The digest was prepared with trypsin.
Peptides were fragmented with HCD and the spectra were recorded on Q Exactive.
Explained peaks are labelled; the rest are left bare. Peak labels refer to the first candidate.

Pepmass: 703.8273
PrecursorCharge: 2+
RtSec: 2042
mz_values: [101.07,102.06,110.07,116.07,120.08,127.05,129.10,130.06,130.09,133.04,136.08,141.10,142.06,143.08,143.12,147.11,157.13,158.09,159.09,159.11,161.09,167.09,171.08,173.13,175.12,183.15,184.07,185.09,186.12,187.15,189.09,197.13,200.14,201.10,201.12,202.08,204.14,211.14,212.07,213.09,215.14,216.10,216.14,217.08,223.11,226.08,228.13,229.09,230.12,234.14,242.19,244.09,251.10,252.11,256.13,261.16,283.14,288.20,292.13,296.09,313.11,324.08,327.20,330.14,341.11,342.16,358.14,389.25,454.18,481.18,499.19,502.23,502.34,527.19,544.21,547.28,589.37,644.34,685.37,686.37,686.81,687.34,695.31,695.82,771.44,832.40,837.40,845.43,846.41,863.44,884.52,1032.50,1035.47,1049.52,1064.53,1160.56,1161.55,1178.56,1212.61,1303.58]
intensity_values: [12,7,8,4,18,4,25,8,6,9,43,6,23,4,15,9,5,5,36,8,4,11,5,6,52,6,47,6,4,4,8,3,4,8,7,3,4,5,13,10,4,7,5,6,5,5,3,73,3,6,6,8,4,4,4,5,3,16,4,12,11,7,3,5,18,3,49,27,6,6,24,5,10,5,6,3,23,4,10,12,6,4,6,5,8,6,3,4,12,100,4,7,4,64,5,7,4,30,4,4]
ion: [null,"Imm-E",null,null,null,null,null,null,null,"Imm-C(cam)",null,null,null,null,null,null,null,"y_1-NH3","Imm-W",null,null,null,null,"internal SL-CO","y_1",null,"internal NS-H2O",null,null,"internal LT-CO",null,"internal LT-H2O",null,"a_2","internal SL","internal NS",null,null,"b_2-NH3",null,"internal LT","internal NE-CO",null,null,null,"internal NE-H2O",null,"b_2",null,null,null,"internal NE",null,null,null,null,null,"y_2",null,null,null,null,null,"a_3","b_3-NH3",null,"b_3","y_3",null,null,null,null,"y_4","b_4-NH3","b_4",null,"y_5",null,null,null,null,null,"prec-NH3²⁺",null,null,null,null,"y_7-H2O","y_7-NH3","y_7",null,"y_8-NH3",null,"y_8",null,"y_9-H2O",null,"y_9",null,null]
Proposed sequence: (+57.02)-GNEWC(+57.02)NSLTIR, tentative, 60%